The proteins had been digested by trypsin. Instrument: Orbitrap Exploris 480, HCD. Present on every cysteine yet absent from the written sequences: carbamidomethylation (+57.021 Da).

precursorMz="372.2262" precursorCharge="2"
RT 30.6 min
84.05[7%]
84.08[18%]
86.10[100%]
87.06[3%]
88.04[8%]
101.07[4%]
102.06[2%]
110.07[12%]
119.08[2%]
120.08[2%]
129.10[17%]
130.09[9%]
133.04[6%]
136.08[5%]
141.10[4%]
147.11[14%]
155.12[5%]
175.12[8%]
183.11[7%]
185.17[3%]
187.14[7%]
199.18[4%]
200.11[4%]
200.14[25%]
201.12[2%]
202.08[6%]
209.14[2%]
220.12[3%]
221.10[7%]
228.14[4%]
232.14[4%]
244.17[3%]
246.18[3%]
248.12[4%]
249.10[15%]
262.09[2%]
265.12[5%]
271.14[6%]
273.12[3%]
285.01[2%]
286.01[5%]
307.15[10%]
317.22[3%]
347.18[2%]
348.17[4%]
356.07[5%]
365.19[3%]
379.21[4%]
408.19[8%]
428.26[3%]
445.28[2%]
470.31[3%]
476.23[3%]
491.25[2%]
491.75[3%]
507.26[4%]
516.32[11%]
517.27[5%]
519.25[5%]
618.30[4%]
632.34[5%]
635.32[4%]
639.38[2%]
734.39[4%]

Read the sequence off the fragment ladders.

For precursor m/z 372.2262 and charge 2+: neutral mass 742.438 Da.

y series, read from the C-terminus, starting from water plus a proton (19.018):
y1 147.11: +128.09 = K
y2 246.18: +99.07 = V
y3 317.22: +71.04 = A
y4 445.28: +128.06 = Q
y5 516.32: +71.04 = A
Subtract the last y ion from the whole peptide (MH+): 227.13 = a gap that could be A + R, or L/I + N, or Q + V

Reading, N- to C-terminus: {227.13}AQAVK (unresolved stretches are given as masses).

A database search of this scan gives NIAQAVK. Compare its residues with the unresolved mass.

227.13 = NI (calculated 227.127)
The peptide's calculated mass is 742.434 Da.

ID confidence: strong
Fragment ions: 84.05 = immonium Q-NH3, 84.08 = immonium K-NH3, 86.10 = immonium L/I, 87.06 = a1, 101.07 = immonium Q, 129.10 = y1-H2O, 130.09 = y1-NH3, 147.11 = y1, 200.14 = a2, 228.14 = b2, 246.18 = y2, 271.14 = AQA internal, 317.22 = y3, 428.26 = y4-NH3, 445.28 = y4, 516.32 = y5
Likely interfering peptide: IQHVQVTCK, charge 3, m/z 371.54; its peaks: 307.15 = y2, 379.21 = b3, 408.19 = y3, 507.26 = y4, 635.32 = y5, 734.39 = y6